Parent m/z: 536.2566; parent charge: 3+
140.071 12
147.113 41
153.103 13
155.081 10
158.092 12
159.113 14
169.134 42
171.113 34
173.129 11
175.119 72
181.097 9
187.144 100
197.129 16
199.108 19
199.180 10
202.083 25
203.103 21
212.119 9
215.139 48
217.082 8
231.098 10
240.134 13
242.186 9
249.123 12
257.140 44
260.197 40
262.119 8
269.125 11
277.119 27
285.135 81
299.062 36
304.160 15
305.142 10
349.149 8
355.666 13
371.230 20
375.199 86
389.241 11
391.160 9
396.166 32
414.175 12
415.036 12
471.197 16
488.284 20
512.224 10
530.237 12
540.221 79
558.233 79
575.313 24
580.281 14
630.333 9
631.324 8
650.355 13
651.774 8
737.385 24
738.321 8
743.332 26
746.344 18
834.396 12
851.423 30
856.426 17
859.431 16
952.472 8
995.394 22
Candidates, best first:
1. HFEGSPTNSNFELK (very high)
Formula: C71H103N19O24
Share of listed intensity explained: 39%
Bonds covered: 11 of 13
Organism: Equus caballus
Order not shown by the fragments: H1-F2, N10-F11
Interpreted peaks:
147.113: y(1)
260.197: y(2)
389.241: y(3)
650.355: y(5)
737.385: y(6)
851.423: y(7)
952.472: y(8)
285.135: b(2)
414.175: b(3)
471.197: b(4)
558.233: b(5)
242.186: y(2)-H2O
371.230: y(3)-H2O
834.396: y(7)-NH3
396.166: b(3)-H2O
540.221: b(5)-H2O
738.321: b(7)-H2O
257.140: a(2)
530.237: a(5)
349.149: internal SNF
391.160: internal NFE

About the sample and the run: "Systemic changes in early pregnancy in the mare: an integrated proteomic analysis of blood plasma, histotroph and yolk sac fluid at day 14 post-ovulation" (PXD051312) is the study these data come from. The sample was obtained from Equus caballus. For digestion, trypsin was used. Peptide fragmentation: HCD.